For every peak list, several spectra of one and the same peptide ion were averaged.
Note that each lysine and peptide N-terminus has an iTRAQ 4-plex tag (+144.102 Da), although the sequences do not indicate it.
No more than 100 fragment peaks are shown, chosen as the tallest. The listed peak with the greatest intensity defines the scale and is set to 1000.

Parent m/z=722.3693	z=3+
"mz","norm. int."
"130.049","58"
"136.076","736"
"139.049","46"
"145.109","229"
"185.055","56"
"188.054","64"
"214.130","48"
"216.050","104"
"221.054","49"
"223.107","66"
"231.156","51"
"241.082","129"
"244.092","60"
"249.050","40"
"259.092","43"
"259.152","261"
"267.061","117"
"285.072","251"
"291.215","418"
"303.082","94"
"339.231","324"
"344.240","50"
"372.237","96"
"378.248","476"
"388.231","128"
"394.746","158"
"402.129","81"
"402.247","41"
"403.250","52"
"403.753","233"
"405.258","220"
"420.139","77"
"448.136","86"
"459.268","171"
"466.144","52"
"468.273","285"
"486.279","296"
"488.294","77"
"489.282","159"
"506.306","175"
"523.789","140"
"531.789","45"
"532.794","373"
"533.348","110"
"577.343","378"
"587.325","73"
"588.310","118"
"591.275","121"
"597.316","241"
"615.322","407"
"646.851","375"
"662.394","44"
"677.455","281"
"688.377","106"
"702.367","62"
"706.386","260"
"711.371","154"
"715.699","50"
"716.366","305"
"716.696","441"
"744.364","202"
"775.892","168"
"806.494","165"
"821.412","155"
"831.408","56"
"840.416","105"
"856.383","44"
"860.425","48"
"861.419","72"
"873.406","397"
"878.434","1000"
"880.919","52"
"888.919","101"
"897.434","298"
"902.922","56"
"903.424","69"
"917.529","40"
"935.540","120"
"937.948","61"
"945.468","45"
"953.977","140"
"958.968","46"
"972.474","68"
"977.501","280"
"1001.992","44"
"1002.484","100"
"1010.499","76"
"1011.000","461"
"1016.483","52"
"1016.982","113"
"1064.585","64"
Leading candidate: NINEEEVEEEEKNK
Conf.: 99%
Molecular formula: C82[13C]9H149N22[15N]3O35 | Monoisotopic mass: 2164.0861 Da | Matched intensity: 55% | Bond coverage: 13 of 13 | Residues whose order the peaks leave open: none
Ions assigned: 145.109 is intact tag, 231.156 is a1, 241.082 is EE-H2O internal, 244.092 is NE internal, 259.092 is EE internal, 259.152 is b1, 291.215 is y1, 339.231 is y3++, 344.240 is a2, 372.237 is b2, 388.231 is y2-NH3, 394.746 is y4-H2O++, 402.247 is EK internal, 403.753 is y4++, 405.258 is y2, 459.268 is y5-H2O++, 468.273 is y5++, 486.279 is b3, 523.789 is y6-H2O++, 532.794 is y6++, 587.325 is a4, 588.310 is y7-H2O++, 597.316 is y7++, 615.322 is b4, 646.851 is y8++, 677.455 is y3, 702.367 is y9-H2O++, 711.371 is y9++, 716.366 is precursor-H2O+++, 716.696 is precursor-NH3+++, 744.364 is b5, 775.892 is y10++, 806.494 is y4, 831.408 is y11-H2O++, 840.416 is y11++, 856.383 is b6-NH3, 873.406 is b6, 880.919 is b12++, 888.919 is y12-NH3++, 897.434 is y12++, 917.529 is y5-H2O, 935.540 is y5, 937.948 is b13++, 945.468 is y13-NH3++, 953.977 is y13++, 972.474 is b7, 1064.585 is y6

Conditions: The origin of the sample is Plasmodium falciparum. Fragmented using HCD.